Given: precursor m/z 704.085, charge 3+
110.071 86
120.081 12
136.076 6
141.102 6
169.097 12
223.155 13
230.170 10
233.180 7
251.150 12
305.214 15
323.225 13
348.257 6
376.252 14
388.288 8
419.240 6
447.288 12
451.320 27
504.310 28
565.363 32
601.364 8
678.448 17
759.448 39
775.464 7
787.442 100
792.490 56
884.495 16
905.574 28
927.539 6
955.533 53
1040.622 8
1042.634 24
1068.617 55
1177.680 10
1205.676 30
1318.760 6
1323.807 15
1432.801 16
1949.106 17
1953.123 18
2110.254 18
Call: [+304.2071]-AAGPWPALHININK[+304.2071]
Assignment confidence: very strong
PTMs: a TMTpro tag on the N-terminus and a TMTpro tag on K14 | Chemical formula: C86[13C]14H158N22[15N]4O23 | Explained intensity: 90% | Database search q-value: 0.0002 | Protein match: Erythrocyte membrane protein band 4.1 like 4B (Epb41l4b, A0A0G2K3H4) | Taxon: Rattus norvegicus | Precursor neutral mass: 2109.233 Da | Order taken from the database: none
Peaks accounted for:
451.320	y(1)
565.363	y(2)
678.448	y(3)
792.490	y(4)
905.574	y(5)
1042.634	y(6)
1323.807	y(9)
376.252	b(1)
447.288	b(2)
504.310	b(3)
601.364	b(4)
787.442	b(5)
884.495	b(6)
955.533	b(7)
1068.617	b(8)
1205.676	b(9)
1318.760	b(10)
1432.801	b(11)
775.464	y(4)-NH3
348.257	a(1)
759.448	a(5)
927.539	a(7)
1040.622	a(8)
1177.680	a(9)
2110.254	p
141.102	internal-PA-CO
169.097	internal-PA
223.155	internal-LH-CO
251.150	internal-LH
419.240	internal-PALH
110.071	imm. H
305.214	tag ion

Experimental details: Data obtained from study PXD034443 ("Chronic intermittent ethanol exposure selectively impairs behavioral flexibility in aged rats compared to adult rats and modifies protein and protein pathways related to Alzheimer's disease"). Biological source: Rattus norvegicus. Sample conditions: material: hippocampus; time: aged (70 weeks old at start); tmt mix: ethanol gavage and water gavage rats; fraction: 20. Cleavage enzyme: trypsin. Instrument = Q Exactive HF.